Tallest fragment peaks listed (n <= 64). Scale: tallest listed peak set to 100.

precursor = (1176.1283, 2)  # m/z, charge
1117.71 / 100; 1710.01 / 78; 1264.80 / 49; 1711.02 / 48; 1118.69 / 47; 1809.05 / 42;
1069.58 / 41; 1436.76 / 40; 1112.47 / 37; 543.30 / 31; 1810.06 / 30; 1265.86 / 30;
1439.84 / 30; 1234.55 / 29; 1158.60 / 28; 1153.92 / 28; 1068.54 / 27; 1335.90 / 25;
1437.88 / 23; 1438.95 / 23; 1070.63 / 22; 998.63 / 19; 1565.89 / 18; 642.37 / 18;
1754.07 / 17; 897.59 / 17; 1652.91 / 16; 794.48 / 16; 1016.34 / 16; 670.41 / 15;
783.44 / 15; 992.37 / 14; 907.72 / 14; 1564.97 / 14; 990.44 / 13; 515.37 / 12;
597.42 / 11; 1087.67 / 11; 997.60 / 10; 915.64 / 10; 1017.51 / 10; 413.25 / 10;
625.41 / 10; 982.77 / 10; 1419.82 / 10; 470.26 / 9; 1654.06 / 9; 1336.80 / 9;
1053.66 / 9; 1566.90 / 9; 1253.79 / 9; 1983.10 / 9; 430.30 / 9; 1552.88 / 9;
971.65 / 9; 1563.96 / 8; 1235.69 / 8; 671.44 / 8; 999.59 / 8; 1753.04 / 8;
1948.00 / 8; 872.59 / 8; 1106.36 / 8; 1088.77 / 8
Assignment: (cam)-APFGIVGSETAFPLLYTHFVK, probability 70%
Neutral mass: 2350.242 Da
Peaks accounted for:
ion	m/z
b4-NH3	413.25
b4	430.30
a5	515.37
b5	543.30
b6-NH3	625.41
b6	642.37
y13++	783.44
y6	794.48
b9-H2O	897.59
y7	907.72
b9	915.64
y18++	990.44
b10-H2O	998.63
b10-H2O M+1	999.59
b19++	1053.66
b11-H2O	1069.58
b11-H2O M+1	1070.63
b11	1087.67
b11 M+1	1088.77
y20++	1112.47
y9	1117.71
y9 M+1	1118.69
b12	1234.55
b12 M+1	1235.69
y10	1264.80
y10 M+1	1265.86
y11	1335.90
y11 M+1	1336.80
y12-NH3	1419.82
y12	1436.76
y12 M+1	1437.88
y13	1565.89
y13 M+1	1566.90
y14	1652.91
y14 M+1	1654.06
y15	1710.01
y15 M+1	1711.02
y16	1809.05
y16 M+1	1810.06

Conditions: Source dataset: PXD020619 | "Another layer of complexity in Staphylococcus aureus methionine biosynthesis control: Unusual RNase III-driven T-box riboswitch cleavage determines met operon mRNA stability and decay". Source species: Staphylococcus aureus subsp. aureus str. Newman. Digested with trypsin. Fragmentation: CID. MS2 resolution: low (0.5 m/z tolerance).